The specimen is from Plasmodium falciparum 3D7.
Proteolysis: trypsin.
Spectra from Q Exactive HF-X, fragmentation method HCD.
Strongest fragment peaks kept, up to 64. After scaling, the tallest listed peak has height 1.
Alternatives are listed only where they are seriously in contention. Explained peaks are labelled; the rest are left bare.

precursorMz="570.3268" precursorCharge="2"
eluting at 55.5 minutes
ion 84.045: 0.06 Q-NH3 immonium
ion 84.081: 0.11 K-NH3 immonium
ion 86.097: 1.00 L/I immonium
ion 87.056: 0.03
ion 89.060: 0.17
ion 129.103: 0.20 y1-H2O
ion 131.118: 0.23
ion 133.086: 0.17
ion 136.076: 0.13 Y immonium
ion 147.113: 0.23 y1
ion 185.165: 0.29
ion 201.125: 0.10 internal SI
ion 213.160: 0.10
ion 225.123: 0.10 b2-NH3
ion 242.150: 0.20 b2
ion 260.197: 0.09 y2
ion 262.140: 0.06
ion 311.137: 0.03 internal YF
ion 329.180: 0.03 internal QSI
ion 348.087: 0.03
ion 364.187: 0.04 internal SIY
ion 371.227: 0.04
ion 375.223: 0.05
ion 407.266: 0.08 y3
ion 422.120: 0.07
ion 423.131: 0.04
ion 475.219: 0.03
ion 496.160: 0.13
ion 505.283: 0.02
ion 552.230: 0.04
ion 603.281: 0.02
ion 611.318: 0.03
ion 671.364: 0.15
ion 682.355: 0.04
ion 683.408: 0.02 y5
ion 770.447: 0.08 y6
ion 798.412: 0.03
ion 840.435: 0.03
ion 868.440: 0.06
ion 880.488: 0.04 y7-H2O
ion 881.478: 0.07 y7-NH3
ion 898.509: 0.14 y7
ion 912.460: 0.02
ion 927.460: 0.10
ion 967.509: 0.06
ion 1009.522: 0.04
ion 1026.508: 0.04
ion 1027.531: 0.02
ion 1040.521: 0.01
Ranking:
* LQQSIYFIK, 99%
Molecular formula: C55H86N12O14
Monoisotopic mass: 1138.6386 Da
Share of listed intensity explained: 56%
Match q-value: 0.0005
Source protein: Uncharacterized protein (PF3D7_1013300, Q8IJR2)
Residues: 201-209
Taxon: Plasmodium falciparum
Neutral mass: 1138.639 Da
Order taken from the database: L1-Q2, I5-Y6